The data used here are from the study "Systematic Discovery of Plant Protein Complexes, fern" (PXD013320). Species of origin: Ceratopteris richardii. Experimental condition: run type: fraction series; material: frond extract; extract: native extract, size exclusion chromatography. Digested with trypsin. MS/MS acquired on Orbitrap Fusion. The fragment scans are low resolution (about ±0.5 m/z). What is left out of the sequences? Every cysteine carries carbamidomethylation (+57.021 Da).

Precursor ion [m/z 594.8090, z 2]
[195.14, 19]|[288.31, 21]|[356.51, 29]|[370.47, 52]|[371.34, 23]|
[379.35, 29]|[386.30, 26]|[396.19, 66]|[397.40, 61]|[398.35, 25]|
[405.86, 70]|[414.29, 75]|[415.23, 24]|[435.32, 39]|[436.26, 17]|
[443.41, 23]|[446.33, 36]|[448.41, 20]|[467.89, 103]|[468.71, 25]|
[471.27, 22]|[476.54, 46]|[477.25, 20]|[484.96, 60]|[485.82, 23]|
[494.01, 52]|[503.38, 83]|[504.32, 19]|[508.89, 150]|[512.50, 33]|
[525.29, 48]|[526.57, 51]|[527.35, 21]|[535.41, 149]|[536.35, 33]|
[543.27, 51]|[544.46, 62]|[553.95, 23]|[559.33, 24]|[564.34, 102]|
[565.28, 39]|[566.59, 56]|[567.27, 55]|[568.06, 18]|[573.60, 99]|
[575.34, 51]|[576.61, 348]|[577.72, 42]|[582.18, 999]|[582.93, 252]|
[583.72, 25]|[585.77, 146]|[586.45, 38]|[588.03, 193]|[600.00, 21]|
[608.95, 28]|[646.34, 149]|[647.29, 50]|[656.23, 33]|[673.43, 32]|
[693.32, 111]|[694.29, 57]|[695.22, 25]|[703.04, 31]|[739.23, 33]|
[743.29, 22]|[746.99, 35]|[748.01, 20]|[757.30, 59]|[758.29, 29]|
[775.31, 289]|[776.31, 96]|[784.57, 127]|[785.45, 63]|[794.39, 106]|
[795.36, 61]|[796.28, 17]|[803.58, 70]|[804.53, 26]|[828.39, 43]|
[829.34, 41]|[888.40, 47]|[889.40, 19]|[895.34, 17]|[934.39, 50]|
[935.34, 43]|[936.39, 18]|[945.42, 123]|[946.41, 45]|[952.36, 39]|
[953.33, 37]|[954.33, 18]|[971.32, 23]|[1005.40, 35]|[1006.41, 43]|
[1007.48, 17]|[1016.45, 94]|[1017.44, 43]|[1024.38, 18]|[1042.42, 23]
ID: ATAGLEAEDIAK
Probability correct: 99%
Formula: C50H85N13O20
Calculated monoisotopic mass: 1187.6034 Da
Backbone bonds with an ion: 9 of 11
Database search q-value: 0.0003
Neutral mass: 1187.603 Da
Order taken from the database: A1-T2, D9-I10
Peak annotations: b5-H2O at 396.19, b5 at 414.29, b5 iso1 at 415.23, y4 at 446.33, y10²⁺ at 508.89, b6-H2O at 525.29, b6 at 543.27, y5 at 575.34, prec-H2O²⁺ at 585.77, y6 at 646.34, y6 iso1 at 647.29, b8 at 743.29, y7-H2O at 757.30, y7 at 775.31, y7 iso1 at 776.31, y8 at 888.40, y8 iso1 at 889.40, y9 at 945.42, y9 iso1 at 946.41, b10 at 971.32, y10 at 1016.45, y10 iso1 at 1017.44, b11 at 1042.42